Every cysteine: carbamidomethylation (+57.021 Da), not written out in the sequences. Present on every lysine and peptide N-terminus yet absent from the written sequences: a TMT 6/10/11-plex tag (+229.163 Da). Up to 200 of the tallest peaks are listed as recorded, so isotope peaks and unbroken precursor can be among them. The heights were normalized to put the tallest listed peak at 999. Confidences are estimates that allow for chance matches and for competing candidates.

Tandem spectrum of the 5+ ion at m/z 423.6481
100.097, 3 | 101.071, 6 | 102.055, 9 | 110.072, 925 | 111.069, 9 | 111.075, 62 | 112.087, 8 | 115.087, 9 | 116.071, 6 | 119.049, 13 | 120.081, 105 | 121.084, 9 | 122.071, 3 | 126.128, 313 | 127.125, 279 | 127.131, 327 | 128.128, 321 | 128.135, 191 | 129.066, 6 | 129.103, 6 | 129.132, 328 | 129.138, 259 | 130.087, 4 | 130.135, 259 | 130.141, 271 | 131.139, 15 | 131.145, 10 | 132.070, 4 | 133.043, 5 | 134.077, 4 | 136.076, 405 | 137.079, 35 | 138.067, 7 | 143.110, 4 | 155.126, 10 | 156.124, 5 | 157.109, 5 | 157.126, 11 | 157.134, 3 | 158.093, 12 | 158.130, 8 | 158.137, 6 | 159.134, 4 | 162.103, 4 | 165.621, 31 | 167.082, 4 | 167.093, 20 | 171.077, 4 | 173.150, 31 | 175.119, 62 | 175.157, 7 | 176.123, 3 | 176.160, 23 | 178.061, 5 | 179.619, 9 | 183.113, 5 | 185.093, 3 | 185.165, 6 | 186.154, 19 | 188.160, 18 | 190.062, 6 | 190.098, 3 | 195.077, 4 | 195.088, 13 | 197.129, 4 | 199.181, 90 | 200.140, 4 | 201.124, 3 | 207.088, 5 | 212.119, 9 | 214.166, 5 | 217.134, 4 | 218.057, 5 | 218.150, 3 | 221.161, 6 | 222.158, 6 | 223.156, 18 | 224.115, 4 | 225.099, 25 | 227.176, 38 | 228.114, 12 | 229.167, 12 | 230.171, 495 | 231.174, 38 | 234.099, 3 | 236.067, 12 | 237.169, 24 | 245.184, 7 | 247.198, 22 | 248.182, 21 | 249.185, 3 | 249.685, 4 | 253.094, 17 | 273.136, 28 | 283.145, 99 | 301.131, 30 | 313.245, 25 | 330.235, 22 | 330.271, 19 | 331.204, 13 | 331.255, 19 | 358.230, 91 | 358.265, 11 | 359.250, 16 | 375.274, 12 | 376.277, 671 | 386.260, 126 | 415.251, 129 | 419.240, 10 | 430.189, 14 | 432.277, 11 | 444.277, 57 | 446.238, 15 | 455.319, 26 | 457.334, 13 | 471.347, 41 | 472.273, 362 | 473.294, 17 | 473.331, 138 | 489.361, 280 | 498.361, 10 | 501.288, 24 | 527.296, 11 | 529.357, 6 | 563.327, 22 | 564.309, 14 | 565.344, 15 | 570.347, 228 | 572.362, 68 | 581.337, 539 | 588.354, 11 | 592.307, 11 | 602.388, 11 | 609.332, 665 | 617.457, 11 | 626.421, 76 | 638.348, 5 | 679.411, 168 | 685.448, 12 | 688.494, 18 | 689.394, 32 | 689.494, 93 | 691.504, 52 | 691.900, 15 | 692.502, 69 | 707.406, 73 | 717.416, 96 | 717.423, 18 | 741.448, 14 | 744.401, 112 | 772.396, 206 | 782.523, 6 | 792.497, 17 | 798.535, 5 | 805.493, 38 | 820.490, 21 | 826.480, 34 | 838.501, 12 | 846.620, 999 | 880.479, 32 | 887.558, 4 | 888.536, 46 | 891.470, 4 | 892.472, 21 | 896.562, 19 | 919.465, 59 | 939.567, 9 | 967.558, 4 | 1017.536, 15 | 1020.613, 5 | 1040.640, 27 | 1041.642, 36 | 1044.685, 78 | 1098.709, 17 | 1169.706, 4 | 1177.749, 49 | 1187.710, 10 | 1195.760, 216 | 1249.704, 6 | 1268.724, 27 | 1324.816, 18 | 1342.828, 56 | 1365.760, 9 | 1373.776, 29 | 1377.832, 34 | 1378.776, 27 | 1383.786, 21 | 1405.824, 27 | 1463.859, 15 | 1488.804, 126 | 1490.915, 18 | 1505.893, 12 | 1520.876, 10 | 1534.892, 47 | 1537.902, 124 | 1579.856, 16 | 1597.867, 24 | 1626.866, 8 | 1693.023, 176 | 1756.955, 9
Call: QGGHYFPKDHLK (99%)
Modifications: only the fixed ones | Elemental formula: C90[13C]12H155N22[15N]3O23 | Calculated monoisotopic mass: 2113.2041 Da | Explained intensity: 70% | Cleavages seen: 11 of 11 | Protein match: Glycine amidinotransferase, mitochondrial (GATM, P50440) | Location: 110-121 | Order not fixed by the main ion series: none
Peak identities:
* 101.071 = imm. Q
* 110.072 = imm. H
* 111.075 = imm. H isotope
* 120.081 = imm. F
* 121.084 = imm. F isotope
* 126.128 = reporter
* 127.125 = reporter
* 127.131 = reporter
* 128.128 = reporter
* 128.135 = reporter
* 129.132 = reporter
* 129.138 = reporter
* 130.135 = reporter
* 130.141 = reporter
* 131.139 = reporter
* 131.145 = reporter
* 136.076 = imm. Y
* 137.079 = imm. Y isotope
* 167.093 = internal GH-CO
* 195.088 = internal GH
* 225.099 = internal DH-CO
* 230.171 = cleaved tag
* 231.174 = cleaved tag isotope
* 245.184 = y2^2+
* 253.094 = internal DH
* 273.136 = internal HY-CO
* 301.131 = internal HY
* 330.235 = a1
* 358.230 = b1
* 358.265 = y1-H2O
* 359.250 = y1-NH3
* 376.277 = y1
* 415.251 = b2
* 444.277 = a3
* 455.319 = internal PK
* 471.347 = y2-H2O
* 472.273 = b3
* 473.294 = internal KD
* 489.361 = y2
* 570.347 = internal PKD
* 581.337 = a4
* 592.307 = b4-NH3
* 602.388 = internal FPK
* 609.332 = b4
* 626.421 = y3
* 707.406 = internal PKDH
* 717.416 = internal FPKD
* 741.448 = y4
* 744.401 = a5
* 772.396 = b5
* 820.490 = internal PKDHL
* 891.470 = a6
* 919.465 = b6
* 1098.709 = y5
* 1177.749 = y6-H2O
* 1195.760 = y6
* 1324.816 = y7-H2O
* 1342.828 = y7
* 1373.776 = b8
* 1488.804 = b9
* 1505.893 = y8

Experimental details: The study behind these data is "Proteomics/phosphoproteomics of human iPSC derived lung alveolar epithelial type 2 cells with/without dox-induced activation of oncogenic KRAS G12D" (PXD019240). The sample analysed here came from Homo sapiens. The sample: strain: iPSC line with NKX2-1 GFP and SFTPC tdTomato reporters; material: iPSC-derived alveolar epithelial type 2 cells; genotype: doxycycline-inducible KRAS G12D in AAVS1; extract: whole proteome; tmt mix: doxycycline vs vehicle. Peptides were generated by digestion with trypsin. Acquisition was done on Q Exactive HF-X. Processing: isotope clusters collapsed and converted to charge 1; other peaks left as measured.